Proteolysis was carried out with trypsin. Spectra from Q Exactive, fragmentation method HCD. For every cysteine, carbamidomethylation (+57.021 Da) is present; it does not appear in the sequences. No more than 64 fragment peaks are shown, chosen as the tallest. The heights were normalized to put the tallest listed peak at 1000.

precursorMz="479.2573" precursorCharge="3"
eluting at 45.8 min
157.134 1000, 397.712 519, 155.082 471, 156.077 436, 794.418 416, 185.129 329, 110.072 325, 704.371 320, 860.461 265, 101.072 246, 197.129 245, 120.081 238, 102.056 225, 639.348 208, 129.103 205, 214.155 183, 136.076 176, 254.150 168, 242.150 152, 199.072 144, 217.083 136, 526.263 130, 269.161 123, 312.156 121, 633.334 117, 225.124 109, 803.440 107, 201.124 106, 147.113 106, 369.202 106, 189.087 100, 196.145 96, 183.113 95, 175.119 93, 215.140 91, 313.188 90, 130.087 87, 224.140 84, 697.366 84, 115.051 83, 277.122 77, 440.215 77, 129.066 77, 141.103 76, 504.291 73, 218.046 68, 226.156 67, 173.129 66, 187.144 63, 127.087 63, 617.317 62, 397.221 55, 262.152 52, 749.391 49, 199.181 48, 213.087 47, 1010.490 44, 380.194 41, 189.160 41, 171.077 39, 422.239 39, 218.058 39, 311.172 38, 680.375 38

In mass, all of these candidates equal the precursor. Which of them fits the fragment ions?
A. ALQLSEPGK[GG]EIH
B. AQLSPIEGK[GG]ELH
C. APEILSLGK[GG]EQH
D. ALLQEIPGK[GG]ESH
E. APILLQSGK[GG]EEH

ALQLSEPGK[GG]EIH, choice A. Matched b and y ions: 8 for A, 4 for B, 1 for C, 3 for D and 1 for E.

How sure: 99%
Fragment assignments:
| m/z | ion |
|---|---|
| 156.077 | y1 |
| 269.161 | y2 |
| 697.366 | y5 |
| 794.418 | y6 |
| 397.712 | y6++ |
| 1010.490 | y8 |
| 185.129 | b2 |
| 313.188 | b3 |
| 380.194 | y3-H2O |
| 617.317 | y10-H2O++ |
| 157.134 | a2 |
| 397.221 | int PGK[GG] |
| 526.263 | int EPGK[GG] |
| 639.348 | int PGK[GG]EI |
| 101.072 | imm Q |
| 102.056 | imm E |
| 110.072 | imm H |